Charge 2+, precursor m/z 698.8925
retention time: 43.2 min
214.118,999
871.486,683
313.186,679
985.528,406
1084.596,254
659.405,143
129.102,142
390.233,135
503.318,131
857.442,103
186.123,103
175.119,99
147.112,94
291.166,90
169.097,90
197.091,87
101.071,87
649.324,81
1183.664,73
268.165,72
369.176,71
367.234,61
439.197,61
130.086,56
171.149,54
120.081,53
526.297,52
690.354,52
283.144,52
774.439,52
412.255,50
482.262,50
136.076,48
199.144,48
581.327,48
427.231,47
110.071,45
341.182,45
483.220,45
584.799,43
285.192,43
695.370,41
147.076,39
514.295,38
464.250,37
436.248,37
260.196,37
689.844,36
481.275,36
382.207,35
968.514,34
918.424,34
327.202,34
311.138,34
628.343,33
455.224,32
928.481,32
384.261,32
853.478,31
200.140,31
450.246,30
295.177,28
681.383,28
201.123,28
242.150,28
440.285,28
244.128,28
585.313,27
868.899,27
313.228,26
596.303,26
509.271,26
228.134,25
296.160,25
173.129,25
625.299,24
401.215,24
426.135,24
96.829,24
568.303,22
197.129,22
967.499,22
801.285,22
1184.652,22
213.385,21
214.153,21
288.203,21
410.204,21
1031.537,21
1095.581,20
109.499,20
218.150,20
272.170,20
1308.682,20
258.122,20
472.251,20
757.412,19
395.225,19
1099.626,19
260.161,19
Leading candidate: VNVVNPDGVIVGSK
Confidence in the match: confident
Lower-ranked matches: none found
Modified residues: none | Calculated monoisotopic mass: 1395.7722 Da | Explained intensity: 67% | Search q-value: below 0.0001 | Protein: Bifunctional aldolase/short-chain dehydrogenase (V1I91_01265, A0ABU7INZ4) | Residues: 615-628
Labelled peaks:
129.102 y1-H2O
130.086 y1-NH3
147.112 y1
171.149 int VV-CO
186.123 a2
197.091 b2-NH3
199.144 int VV
214.118 b2
244.128 int VGS
285.192 a3
291.166 y3
295.177 b3-H2O
296.160 b3-NH3
313.186 b3
369.176 int PDGV
384.261 a4
390.233 y4
395.225 b4-NH3
412.255 b4
427.231 int NVVN
436.248 y9++
482.262 int PDGVI
503.318 y5
509.271 b5-NH3
526.297 b5
581.327 int PDGVIV
659.405 y7
757.412 y8-NH3
774.439 y8
853.478 y9-H2O
871.486 y9
985.528 y10
1084.596 y11
1183.664 y12

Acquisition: The biological source of the sample is Maribacter sp. MAR_2009_72. Sample conditions: strain: MAR_2009_72 (DSM 29384); material: cells; medium: HaHa_100V with 0.3 g/L casamino acids; treatment: galactose; dose: 2 g/L; time: harvest at OD600 0.25. Protease for the digest: trypsin. Data were collected with HCD fragmentation on Q Exactive HF.